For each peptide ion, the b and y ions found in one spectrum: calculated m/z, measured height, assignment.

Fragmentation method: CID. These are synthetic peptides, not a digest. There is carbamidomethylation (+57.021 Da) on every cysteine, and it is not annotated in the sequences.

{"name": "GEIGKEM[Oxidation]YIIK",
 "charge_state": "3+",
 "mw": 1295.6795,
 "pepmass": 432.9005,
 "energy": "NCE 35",
 "m_z": [187.071, 300.155, 499.273, 555.815],
 "ab": [9, 3, 25, 100],
 "annotation": ["b2", "b3", "y8++", "y9++"]}

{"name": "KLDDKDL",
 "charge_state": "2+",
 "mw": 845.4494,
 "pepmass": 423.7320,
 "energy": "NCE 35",
 "m_z": [132.102, 242.186, 247.129, 300.671, 357.213, 358.185, 359.685, 375.224, 472.240, 490.251, 600.335, 605.278, 715.362, 718.362],
 "ab": [6, 12, 25, 1, 31, 100, 12, 25, 28, 31, 39, 63, 13, 88],
 "annotation": ["y1", "b2", "y2", "b5++", "b3", "b6++", "y6++", "y3", "b4", "y4", "b5", "y5", "b6", "y6"]}

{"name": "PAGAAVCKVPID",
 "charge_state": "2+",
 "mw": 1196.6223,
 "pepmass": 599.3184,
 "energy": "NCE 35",
 "m_z": [226.119, 247.129, 297.156, 344.182, 368.193, 378.197, 427.731, 443.250, 467.261, 476.258, 486.763, 515.273, 532.800, 550.792, 571.345, 627.292, 731.376, 755.387, 830.444, 854.455, 901.481, 951.508, 972.518, 1029.540, 1064.592, 1100.577],
 "ab": [7, 3, 12, 58, 19, 2, 5, 7, 27, 24, 4, 2, 55, 4, 21, 7, 29, 10, 22, 100, 19, 2, 2, 10, 2, 1],
 "annotation": ["b3", "y2", "b4", "y3", "b5", "b8++", "b9++", "y4", "b6", "b10++", "y9++", "y10++", "b11++", "y11++", "y5", "b7", "y6", "b8", "y7", "b9", "y8", "b10", "y9", "y10", "b11", "y11"]}

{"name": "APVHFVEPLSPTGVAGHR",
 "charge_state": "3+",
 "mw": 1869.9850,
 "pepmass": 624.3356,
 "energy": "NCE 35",
 "m_z": [268.166, 270.156, 298.667, 312.178, 349.191, 369.199, 390.706, 397.717, 405.224, 439.232, 440.236, 441.233, 495.774, 497.775, 539.305, 546.301, 552.293, 587.816, 596.326, 610.823, 638.340, 651.361, 660.357, 666.851, 697.374, 716.385, 733.891, 751.904, 780.404, 794.427, 802.421, 848.944, 851.955, 877.457, 881.459, 990.541, 994.543, 1077.573, 1091.596, 1275.673],
 "ab": [3, 1, 7, 3, 2, 18, 2, 100, 7, 23, 32, 58, 11, 2, 53, 19, 11, 4, 42, 5, 2, 10, 12, 9, 20, 15, 21, 8, 32, 64, 17, 5, 4, 3, 23, 31, 2, 42, 2, 1],
 "annotation": ["b3", "y5++", "y6++", "y2", "y7++", "y3", "b7++", "y8++", "b4", "b8++", "y4", "y9++", "b9++", "y10++", "y5", "y11++", "b5", "b11++", "y6", "y12++", "b12++", "b6", "y13++", "b13++", "y7", "b14++", "y14++", "b15++", "b7", "y8", "y15++", "b17++", "y16++", "b8", "y9", "b9", "y10", "b10", "y11", "b12"]}

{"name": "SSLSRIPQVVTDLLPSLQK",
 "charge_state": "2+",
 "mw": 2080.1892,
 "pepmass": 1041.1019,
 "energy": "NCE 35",
 "m_z": [388.255, 475.287, 531.289, 534.314, 557.329, 572.340, 584.838, 642.351, 644.373, 685.424, 698.893, 719.419, 741.425, 755.435, 775.961, 798.508, 847.478, 854.012, 869.484, 897.528, 904.020, 913.535, 954.070, 968.049, 968.552, 997.586, 1014.583, 1067.621, 1113.651, 1168.668, 1212.720, 1283.695, 1340.778, 1396.779, 1437.831, 1509.864, 1550.915, 1606.916, 1693.948, 1807.032, 1935.091],
 "ab": [3, 2, 10, 2, 2, 44, 2, 5, 12, 9, 6, 2, 1, 2, 1, 24, 2, 5, 7, 6, 3, 6, 4, 6, 15, 5, 17, 11, 7, 5, 3, 43, 1, 17, 24, 100, 4, 2, 3, 7, 2],
 "annotation": ["y3", "y4", "b5", "b10++", "y10++", "y5", "b11++", "b12++", "b6", "y6", "b13++", "y13++", "b7", "b14++", "y14++", "y7", "b16++", "y15++", "b8", "y16++", "b17++", "y8", "y17++", "b18++", "b9", "y18++", "y9", "b10", "y10", "b11", "y11", "b12", "y12", "b13", "y13", "b14", "y14", "b15", "b16", "b17", "b18"]}

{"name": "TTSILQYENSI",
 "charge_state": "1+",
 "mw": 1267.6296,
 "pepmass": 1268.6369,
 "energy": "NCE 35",
 "m_z": [403.219, 462.219, 516.303, 625.283, 644.361, 753.341, 807.425, 866.425, 936.467, 979.509, 1050.510, 1066.542, 1137.542],
 "ab": [2, 2, 6, 14, 15, 32, 30, 28, 31, 7, 30, 19, 100],
 "annotation": ["b4", "y4", "b5", "y5", "b6", "y6", "b7", "y7", "b8", "y8", "b9", "y9", "b10"]}

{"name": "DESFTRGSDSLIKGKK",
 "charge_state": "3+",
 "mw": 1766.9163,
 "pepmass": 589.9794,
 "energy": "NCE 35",
 "m_z": [230.666, 245.077, 275.208, 287.208, 332.229, 387.266, 397.177, 440.693, 460.324, 479.177, 488.295, 498.207, 516.806, 541.723, 573.408, 594.857, 598.265, 645.380, 654.807, 686.492, 718.854, 736.326, 747.365, 762.431, 773.524, 793.348, 811.413, 826.952, 880.380, 888.551, 995.406, 1032.605, 1082.438, 1195.523, 1308.607],
 "ab": [2, 8, 1, 1, 7, 17, 2, 2, 8, 3, 3, 4, 5, 11, 20, 2, 2, 16, 5, 6, 14, 6, 9, 100, 7, 6, 65, 3, 3, 2, 19, 3, 4, 4, 5],
 "annotation": ["y4++", "b2", "y2", "y5++", "y3", "y7++", "b7++", "b8++", "y4", "b4", "y9++", "b9++", "y10++", "b10++", "y5", "y11++", "b11++", "y12++", "b12++", "y6", "b13++", "b6", "b14++", "y14++", "y7", "b7", "b15++", "y15++", "b8", "y8", "b9", "y10", "b10", "b11", "b12"]}

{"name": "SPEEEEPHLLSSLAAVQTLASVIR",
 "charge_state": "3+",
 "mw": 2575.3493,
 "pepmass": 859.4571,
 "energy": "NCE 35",
 "m_z": [288.203, 387.271, 443.177, 444.269, 468.191, 474.303, 493.803, 524.733, 529.322, 545.341, 572.220, 581.275, 624.791, 658.425, 664.898, 668.307, 701.262, 708.414, 724.849, 759.472, 760.367, 764.956, 795.886, 798.315, 821.499, 845.420, 887.531, 909.449, 935.374, 938.554, 959.973, 986.599, 1003.076, 1016.515, 1048.458, 1052.034, 1057.636, 1067.597, 1095.550, 1128.674, 1132.118, 1145.084, 1161.542, 1196.640, 1201.626, 1241.758, 1248.574, 1328.790, 1335.606, 1415.822, 1448.690, 1519.728, 1590.765, 1689.833],
 "ab": [12, 16, 3, 1, 2, 76, 2, 2, 1, 69, 6, 5, 2, 42, 2, 3, 11, 2, 16, 53, 54, 2, 84, 3, 2, 55, 72, 33, 2, 8, 49, 36, 3, 86, 3, 100, 29, 3, 51, 23, 3, 27, 7, 1, 78, 3, 4, 1, 2, 2, 3, 4, 6, 5],
 "annotation": ["y2", "y3", "b4", "y8++", "b8++", "y4", "y9++", "b9++", "y10++", "y5", "b5", "b10++", "b11++", "y6", "y13++", "b12++", "b6", "y14++", "b13++", "y7", "b14++", "y15++", "b15++", "b7", "y16++", "b16++", "y8", "b17++", "b8", "y18++", "b18++", "y9", "y19++", "b19++", "b9", "b20++", "y10", "y20++", "b21++", "y11", "y21++", "b22++", "b10", "y22++", "b23++", "y12", "b11", "y13", "b12", "y14", "b13", "b14", "b15", "b16"]}

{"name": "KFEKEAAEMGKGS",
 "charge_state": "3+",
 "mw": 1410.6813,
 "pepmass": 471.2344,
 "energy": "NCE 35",
 "m_z": [163.071, 203.110, 240.118, 276.171, 291.166, 331.679, 340.158, 348.188, 367.198, 375.676, 402.716, 405.213, 440.197, 479.228, 504.245, 532.758, 533.308, 561.268, 568.766, 608.271, 625.316, 642.300, 653.827, 662.351, 679.308, 733.388, 750.345, 804.425, 879.388],
 "ab": [1, 2, 2, 1, 2, 2, 1, 11, 3, 1, 6, 8, 3, 13, 5, 2, 4, 4, 14, 13, 11, 100, 3, 2, 6, 2, 3, 1, 2],
 "annotation": ["y2", "b3++", "y5++", "b2", "y3", "b5++", "y7++", "y4", "b6++", "y8++", "b7++", "b3", "y9++", "y5", "y10++", "b9++", "b4", "b10++", "y11++", "y6", "b11++", "y12++", "b12++", "b5", "y7", "b6", "y8", "b7", "y9"]}

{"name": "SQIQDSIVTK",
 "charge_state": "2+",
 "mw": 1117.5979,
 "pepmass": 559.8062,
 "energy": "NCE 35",
 "m_z": [216.098, 248.160, 329.182, 347.229, 395.719, 452.261, 457.241, 460.313, 516.290, 547.345, 572.267, 659.299, 662.372, 772.384, 790.430, 871.452, 903.515, 972.500],
 "ab": [67, 15, 28, 15, 1, 16, 9, 6, 7, 14, 5, 2, 34, 8, 65, 13, 100, 6],
 "annotation": ["b2", "y2", "b3", "y3", "y7++", "y8++", "b4", "y4", "y9++", "y5", "b5", "b6", "y6", "b7", "y7", "b8", "y8", "b9"]}